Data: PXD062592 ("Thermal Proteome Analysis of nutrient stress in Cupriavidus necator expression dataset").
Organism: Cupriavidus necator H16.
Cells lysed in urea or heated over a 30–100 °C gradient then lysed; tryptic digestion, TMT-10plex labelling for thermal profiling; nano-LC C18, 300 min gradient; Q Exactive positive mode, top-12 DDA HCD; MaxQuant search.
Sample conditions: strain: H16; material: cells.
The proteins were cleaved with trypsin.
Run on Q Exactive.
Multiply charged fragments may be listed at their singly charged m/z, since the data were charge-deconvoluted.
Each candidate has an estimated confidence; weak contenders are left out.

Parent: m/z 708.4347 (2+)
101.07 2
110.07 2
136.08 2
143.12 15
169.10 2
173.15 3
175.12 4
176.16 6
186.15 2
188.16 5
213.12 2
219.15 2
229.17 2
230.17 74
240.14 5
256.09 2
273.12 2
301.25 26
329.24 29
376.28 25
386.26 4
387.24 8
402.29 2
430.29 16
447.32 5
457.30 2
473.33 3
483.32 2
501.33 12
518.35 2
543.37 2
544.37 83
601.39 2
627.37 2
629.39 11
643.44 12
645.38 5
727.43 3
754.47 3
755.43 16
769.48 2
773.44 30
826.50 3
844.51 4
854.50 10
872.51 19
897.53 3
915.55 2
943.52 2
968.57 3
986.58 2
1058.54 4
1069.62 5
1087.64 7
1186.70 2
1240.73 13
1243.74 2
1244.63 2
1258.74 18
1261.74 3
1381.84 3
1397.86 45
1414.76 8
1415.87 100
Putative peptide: unknown
Observed mass: 1414.855 Da